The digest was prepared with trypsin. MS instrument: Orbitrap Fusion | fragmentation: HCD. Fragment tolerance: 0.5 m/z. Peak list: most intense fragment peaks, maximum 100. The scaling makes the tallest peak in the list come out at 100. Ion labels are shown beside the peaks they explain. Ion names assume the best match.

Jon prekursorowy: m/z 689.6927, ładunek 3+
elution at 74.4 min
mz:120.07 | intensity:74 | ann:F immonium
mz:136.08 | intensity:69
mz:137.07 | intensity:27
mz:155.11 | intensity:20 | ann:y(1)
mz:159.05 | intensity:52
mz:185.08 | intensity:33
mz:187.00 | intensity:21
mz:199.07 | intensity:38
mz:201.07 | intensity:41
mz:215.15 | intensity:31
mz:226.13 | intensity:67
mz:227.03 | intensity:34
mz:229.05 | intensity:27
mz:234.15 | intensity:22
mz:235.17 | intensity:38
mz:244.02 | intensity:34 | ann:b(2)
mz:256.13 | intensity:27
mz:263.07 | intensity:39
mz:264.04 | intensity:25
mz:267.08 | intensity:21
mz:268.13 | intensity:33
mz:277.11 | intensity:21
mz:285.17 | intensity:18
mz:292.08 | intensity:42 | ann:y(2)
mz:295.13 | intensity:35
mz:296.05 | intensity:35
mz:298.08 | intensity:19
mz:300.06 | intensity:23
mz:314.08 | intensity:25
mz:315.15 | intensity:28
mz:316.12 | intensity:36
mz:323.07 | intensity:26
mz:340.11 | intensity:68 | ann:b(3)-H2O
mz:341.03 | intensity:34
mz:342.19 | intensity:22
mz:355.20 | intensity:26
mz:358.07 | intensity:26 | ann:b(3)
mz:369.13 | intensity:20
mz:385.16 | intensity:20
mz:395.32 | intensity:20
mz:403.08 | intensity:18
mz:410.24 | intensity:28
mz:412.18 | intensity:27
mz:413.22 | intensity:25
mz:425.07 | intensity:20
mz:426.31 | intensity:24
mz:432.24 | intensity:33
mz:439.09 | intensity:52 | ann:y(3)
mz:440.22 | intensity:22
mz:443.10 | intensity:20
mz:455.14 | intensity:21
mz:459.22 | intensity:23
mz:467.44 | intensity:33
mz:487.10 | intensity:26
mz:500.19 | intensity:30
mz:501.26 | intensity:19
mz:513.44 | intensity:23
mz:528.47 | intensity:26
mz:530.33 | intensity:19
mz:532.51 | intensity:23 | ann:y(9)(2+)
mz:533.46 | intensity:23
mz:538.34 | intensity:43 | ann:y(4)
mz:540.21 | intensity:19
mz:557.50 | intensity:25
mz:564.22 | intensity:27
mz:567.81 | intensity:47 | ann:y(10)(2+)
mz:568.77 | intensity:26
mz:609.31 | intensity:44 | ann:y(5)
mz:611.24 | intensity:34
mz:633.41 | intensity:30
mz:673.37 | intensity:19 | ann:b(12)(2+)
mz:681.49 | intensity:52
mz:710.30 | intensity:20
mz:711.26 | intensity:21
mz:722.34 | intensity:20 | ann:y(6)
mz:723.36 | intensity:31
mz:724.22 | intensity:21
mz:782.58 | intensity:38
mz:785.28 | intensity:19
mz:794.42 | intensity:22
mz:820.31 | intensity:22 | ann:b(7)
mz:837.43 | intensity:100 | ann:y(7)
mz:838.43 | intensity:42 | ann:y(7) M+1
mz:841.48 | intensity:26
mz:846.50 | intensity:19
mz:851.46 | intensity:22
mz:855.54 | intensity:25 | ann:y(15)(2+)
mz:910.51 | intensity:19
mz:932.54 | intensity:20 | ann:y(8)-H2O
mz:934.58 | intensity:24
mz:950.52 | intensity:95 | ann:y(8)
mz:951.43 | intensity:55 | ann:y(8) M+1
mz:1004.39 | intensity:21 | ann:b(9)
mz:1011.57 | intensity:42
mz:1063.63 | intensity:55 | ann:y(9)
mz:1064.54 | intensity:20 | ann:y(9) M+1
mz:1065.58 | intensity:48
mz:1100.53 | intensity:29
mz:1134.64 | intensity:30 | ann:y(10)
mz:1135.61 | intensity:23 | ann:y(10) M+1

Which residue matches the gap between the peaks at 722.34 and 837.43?
The step is 115.09; aspartate (D) has residue mass 115.03 and matches it.

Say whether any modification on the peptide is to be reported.
Yes, record a heavy SILAC label on K18.

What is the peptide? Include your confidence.
ENNFDAELALIDLAVFHK[Label:13C(6)15N(2)]
Assignment confidence: secure

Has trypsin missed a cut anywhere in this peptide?
No missed sites.

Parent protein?
Prolyl 3,4-dihydroxylase TPA1 (TPA1, P40032), residues 462 to 479.